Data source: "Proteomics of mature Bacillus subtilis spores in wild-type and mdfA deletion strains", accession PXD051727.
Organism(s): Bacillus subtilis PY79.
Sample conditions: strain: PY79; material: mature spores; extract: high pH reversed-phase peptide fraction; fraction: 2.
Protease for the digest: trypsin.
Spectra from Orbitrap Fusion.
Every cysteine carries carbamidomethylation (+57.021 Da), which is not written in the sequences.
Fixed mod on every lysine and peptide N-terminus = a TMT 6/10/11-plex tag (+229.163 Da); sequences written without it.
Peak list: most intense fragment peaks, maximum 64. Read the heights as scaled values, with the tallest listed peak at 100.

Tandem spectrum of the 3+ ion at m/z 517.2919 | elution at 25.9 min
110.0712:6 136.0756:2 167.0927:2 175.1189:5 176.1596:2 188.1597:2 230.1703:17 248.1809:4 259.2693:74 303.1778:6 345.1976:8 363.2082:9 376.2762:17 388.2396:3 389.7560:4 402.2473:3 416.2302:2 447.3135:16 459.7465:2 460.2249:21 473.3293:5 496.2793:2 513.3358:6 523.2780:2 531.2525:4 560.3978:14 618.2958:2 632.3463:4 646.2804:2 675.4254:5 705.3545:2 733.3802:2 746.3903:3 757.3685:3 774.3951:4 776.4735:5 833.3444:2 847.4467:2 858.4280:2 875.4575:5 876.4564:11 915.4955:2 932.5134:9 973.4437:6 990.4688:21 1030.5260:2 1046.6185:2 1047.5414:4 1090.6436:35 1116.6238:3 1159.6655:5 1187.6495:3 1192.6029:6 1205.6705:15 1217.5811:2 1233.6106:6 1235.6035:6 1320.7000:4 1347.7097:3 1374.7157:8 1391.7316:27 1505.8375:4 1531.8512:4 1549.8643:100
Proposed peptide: DN[Deamidated]GTRTDIAK (confidence 0.99)
Modified residues: deamidation on N2
Backbone bonds with an ion: 8 of 9
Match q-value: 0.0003
Organism: Bacillus subtilis
Residues whose order the peaks leave open: G3-T4
Fragment matches: [(230.1703, "cleaved tag"), (345.1976, "b1"), (376.2762, "y1"), (447.3135, "y2"), (460.2249, "b2"), (560.3978, "y3"), (618.2958, "b4"), (675.4254, "y4"), (757.3685, "b5-NH3"), (774.3951, "b5"), (776.4735, "y5"), (973.4437, "b7-NH3"), (990.4688, "b7"), (1090.6436, "y8"), (1187.6495, "y9-H2O"), (1205.6705, "y9"), (1549.8643, "precursor")]